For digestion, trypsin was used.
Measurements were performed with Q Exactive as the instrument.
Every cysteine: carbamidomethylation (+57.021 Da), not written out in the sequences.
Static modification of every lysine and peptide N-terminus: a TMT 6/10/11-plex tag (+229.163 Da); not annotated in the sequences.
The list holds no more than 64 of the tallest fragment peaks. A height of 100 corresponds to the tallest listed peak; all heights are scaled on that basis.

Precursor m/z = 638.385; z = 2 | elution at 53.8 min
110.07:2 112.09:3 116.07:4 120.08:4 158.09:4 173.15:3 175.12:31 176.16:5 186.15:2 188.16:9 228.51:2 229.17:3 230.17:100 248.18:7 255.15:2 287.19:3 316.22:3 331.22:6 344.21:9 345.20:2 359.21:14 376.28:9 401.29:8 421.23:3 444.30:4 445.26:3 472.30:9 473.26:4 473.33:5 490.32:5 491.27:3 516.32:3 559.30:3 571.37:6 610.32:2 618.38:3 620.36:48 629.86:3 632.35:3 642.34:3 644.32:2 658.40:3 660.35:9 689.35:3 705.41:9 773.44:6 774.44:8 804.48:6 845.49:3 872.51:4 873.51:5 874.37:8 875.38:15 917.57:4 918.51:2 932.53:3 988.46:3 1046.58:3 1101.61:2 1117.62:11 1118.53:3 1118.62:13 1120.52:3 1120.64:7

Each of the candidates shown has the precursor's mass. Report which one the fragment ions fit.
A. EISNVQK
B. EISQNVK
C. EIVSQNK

The answer is C. In terms of matched b and y ions, the counts are 5 for A, 5 for B and 10 for C.

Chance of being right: 99%
Fragment annotation: 376.28 y1 +K, 490.32 y2 +N, 618.38 y3 +Q, 705.41 y4 +S, 804.48 y5 +V, 917.57 y6 +I, 359.21 b1 +E, 472.30 b2 +I, 571.37 b3 +V, 658.40 b4 +S, 331.22 a1, 444.30 a2, 230.17 whole tag
Further peaks fit a co-eluting peptide: GQNDDDLIR (2+, m/z 637.83): 175.12 y1, 401.29 y3, 516.32 y4, 644.32 b4, 874.37 b6